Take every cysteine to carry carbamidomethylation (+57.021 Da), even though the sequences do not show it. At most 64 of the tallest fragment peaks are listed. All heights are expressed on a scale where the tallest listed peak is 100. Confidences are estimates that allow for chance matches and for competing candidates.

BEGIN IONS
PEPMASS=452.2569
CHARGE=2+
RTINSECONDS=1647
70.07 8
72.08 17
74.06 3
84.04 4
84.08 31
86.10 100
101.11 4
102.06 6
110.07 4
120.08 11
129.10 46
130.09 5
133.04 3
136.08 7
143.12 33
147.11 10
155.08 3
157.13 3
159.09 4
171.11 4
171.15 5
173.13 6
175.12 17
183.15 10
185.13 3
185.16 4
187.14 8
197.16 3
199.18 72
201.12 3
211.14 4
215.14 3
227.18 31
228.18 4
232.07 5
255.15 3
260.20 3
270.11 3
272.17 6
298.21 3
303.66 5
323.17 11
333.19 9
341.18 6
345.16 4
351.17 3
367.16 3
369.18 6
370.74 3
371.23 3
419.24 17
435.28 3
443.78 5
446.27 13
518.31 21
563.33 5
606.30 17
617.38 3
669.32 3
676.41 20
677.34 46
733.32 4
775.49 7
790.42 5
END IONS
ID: LLACLASR
Confidence: 0.99
Alternatives: none close
Modifications: only the fixed ones | Elemental formula: C38H70N12O11S | Error: -1.7 ppm | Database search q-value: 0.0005 | Source protein: 40S ribosomal protein S8 (PSYICH_LOCUS3576, A0A9P0GAX2) | Protein positions: 171-178 | Neutral mass: 902.499 Da | Stretches of unproven order: A6-S7
What each peak is: y1 = 175.12 | y3 = 333.19 | y4 = 446.27 | y5 = 606.30 | y5++ = 303.66 | y6 = 677.34 | y7 = 790.42 | b2 = 227.18 | b3 = 298.21 | a2 = 199.18 | internal LA-CO = 157.13 | internal LA = 185.13 | internal AC = 232.07 | internal LAC = 345.16 | immonium L/I = 86.10 | immonium C(cam) = 133.04

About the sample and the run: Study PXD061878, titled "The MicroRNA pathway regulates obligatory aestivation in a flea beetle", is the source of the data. Species sampled: Psylliodes chrysocephalus. Conditions of this sample: material: whole body, adult females (pool of 4). Proteins were cut into peptides with trypsin. Acquisition: HCD on Q Exactive.